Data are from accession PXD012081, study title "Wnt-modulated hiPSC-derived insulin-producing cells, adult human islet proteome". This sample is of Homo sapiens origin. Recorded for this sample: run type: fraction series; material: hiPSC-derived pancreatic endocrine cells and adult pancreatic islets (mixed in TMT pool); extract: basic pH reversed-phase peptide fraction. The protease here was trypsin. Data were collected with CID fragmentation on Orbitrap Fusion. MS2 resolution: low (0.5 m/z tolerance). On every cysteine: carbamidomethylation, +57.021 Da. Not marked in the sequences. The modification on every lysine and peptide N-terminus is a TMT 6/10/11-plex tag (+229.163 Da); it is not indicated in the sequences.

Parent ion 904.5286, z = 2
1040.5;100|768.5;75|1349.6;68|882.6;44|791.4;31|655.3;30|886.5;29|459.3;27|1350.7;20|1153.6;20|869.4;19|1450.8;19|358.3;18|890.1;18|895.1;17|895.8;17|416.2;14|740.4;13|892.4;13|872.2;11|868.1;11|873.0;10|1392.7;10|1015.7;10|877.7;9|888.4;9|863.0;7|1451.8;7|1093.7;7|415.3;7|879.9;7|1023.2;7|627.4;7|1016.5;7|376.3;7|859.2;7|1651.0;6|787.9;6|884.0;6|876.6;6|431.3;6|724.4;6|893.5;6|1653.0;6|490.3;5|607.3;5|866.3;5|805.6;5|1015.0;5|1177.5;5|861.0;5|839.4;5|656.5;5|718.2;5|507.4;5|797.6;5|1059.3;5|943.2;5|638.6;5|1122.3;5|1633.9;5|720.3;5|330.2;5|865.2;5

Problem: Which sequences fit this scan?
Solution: QTPVLPPTITDQIR
Confidence in the match: secure

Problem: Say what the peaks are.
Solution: 330.2 a1, 358.3 b1, 416.2 y3, 431.3 a2, 459.3 b2, 627.4 a4, 655.3 b4, 656.5 b4 isotope, 740.4 a5, 768.5 b5, 1040.5 y9, 1153.6 y10, 1349.6 y12, 1350.7 y12 isotope, 1392.7 b11, 1450.8 y13, 1451.8 y13 isotope, 1633.9 b13

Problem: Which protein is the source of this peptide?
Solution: General transcription factor IIH subunit 4 (GTF2H4, Q92759), residues 379 to 392.

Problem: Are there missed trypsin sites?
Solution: No missed cleavages.

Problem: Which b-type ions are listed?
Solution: b1, b2, b4, b5, b11 and b13.